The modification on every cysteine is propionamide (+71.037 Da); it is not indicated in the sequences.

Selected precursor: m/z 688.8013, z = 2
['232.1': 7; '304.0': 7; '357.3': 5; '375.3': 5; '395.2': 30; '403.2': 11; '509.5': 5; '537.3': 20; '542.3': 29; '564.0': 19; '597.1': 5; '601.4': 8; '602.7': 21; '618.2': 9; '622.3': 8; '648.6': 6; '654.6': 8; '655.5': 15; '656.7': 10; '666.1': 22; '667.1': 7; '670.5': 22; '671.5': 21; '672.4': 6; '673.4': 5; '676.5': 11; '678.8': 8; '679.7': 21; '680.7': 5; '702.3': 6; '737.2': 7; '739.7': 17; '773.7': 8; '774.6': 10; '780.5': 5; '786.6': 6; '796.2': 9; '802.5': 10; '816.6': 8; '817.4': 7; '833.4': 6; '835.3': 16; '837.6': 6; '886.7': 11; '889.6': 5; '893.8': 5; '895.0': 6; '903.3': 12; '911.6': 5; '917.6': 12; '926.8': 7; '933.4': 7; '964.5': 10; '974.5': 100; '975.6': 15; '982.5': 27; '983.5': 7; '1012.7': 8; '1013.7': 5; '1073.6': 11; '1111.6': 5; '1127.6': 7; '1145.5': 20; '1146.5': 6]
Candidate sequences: {"GDMVGDM(ox)LFYGR": "99%"}
Mods: oxidation on M7; Monoisotopic mass: 1375.5901 Da; Mass error: -1.5 ppm; Cleavages seen: 9 of 11; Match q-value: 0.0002; Stretches of unproven order: G1-D2, G11-R12
Marked peaks: {"232.1": "y2", "395.2": "y3", "542.3": "y4", "655.5": "y5", "802.5": "y6", "917.6": "y7", "974.5": "y8", "1073.6": "y9", "537.3": "y9++", "602.7": "y10++", "403.2": "b4", "835.3": "b8", "982.5": "b9", "1145.5": "b10", "1127.6": "b10-H2O", "375.3": "a4", "679.7": "prec-H2O++", "975.6": "y8 isotope", "983.5": "b9 isotope", "1146.5": "b10 isotope"}

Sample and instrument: Recorded for this sample: run type: fraction series; organism: Methanosaeta and Candidatus Velamenicoccus archaeovorus (enrichment culture); material: cells; medium: methanogenic medium with limonene as carbon source; extract: 10 000 S pellet (10kS cells); fraction: gel slice 02. The proteins underwent trypsin digestion. Instrument: LTQ Orbitrap Velos (fragmentation by CID). Fragment masses are of low resolution, good to about 0.5 m/z.